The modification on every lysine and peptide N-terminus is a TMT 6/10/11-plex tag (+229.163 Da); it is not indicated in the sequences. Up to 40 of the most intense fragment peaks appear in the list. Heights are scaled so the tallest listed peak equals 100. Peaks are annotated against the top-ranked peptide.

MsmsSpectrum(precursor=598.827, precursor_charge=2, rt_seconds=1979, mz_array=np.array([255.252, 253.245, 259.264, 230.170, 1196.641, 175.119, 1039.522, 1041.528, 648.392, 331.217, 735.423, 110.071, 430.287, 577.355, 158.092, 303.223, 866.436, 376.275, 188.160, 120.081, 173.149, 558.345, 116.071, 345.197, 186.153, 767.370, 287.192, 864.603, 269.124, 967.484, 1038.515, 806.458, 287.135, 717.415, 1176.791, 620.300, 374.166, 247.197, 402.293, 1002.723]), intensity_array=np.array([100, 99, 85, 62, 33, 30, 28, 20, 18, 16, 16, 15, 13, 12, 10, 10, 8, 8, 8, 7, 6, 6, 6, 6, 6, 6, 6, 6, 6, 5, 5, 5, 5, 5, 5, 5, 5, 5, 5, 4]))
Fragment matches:
230.170  cleaved tag
1196.641  precursor
175.119  y1
648.392  b4
331.217  b1
735.423  b5
430.287  b2
577.355  b3
158.092  y1-NH3
303.223  a1
866.436  y8
120.081  immonium F
767.370  y7
806.458  b6
287.135  y2-NH3
717.415  b5-H2O
620.300  y6
374.166  y3-NH3
402.293  a2
Peptide: TVFASASER (very strong)
Chemical formula: C49[13C]4H86N13[15N]O17 | Theoretical neutral mass: 1195.6400 Da | Share of listed intensity explained: 38% | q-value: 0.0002 | Protein match: Proteasome subunit beta (KIW84_057504, A0A9D4X3D1) | Order not shown by the fragments: S7-E8

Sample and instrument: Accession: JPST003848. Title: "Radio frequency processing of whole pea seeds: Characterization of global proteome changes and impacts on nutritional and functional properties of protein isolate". Sample species: Lathyrus oleraceus subsp. oleraceus. Sample details: material: seed protein isolate. Proteolysis was carried out with trypsin. Tandem mass spectra were obtained on Q Exactive.